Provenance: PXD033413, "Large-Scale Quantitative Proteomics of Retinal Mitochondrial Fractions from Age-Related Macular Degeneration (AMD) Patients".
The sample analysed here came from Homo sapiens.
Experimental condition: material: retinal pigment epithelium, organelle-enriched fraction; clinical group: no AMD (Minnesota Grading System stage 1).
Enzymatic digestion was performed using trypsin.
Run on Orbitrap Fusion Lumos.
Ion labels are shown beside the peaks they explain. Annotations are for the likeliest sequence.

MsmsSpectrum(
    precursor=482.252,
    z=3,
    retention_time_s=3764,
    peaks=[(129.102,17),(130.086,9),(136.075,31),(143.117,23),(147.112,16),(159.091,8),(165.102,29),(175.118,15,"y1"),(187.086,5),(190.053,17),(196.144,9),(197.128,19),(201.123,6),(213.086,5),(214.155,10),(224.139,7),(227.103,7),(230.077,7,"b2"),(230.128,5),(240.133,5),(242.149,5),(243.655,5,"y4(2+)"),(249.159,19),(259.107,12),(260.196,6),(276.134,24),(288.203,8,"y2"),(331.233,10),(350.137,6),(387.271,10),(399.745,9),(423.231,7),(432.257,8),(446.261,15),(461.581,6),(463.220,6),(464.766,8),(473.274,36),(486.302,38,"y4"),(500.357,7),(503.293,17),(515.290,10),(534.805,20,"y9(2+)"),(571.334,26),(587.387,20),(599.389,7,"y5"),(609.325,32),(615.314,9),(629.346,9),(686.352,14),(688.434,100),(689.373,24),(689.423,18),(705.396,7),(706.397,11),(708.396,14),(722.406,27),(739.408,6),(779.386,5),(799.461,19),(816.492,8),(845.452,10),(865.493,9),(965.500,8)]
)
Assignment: NDFPDEKIPTLR (prob. 90%)
Modifications: none
Chemical formula: C64H101N17O21
Calculated monoisotopic mass: 1443.7358 Da
Bond coverage: 6 of 11
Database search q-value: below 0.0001
Protein: Glycerophosphodiester phosphodiesterase 1 (GDE1, Q9NZC3)
Residues: 147-158
Taxon: Homo sapiens
Order not shown by the fragments: N1-D2, P4-K7, P9-T10